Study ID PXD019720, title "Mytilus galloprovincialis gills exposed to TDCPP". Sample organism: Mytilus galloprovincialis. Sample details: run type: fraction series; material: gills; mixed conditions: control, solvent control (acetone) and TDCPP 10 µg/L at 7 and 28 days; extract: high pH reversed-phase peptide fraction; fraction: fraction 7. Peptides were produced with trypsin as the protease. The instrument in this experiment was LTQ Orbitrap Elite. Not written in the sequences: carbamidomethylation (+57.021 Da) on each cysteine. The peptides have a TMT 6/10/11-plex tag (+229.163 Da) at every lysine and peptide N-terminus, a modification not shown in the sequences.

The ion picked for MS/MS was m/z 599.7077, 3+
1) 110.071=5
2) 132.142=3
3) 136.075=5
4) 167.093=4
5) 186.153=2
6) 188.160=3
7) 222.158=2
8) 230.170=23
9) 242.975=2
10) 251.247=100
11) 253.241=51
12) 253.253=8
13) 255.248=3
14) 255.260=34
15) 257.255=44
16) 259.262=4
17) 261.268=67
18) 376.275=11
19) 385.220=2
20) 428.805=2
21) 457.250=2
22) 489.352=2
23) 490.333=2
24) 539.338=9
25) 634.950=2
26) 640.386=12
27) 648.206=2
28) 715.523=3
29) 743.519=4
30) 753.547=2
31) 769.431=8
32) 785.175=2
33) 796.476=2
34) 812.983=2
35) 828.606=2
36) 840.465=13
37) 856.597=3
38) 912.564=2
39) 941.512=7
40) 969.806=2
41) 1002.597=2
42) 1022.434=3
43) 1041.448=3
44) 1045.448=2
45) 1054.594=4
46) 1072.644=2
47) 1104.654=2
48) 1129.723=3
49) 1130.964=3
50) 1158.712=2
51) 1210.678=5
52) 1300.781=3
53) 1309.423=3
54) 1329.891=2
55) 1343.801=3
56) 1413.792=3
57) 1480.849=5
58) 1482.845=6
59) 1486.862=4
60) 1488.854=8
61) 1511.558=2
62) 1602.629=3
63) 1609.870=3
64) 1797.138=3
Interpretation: KGVLTAETYK
Assignment confidence: 99%
PTMs: only the fixed ones
Calculated monoisotopic mass: 1796.1016 Da
Mass error: -0.2 ppm
Taxon: Mytilus galloprovincialis
Observed mass: 1796.101 Da
Explained peaks: 230.170 cleaved tag, 840.465 y(5), 640.386 y(3), 376.275 y(1), 539.338 y(2), 769.431 y(4), 941.512 y(6), 1210.678 y(9), 136.075 imm Y, 743.519 b(3), 1054.594 y(7), 715.523 a(3), 856.597 b(4), 385.220 y(4) 2+, 428.805 b(4) 2+, 828.606 a(4)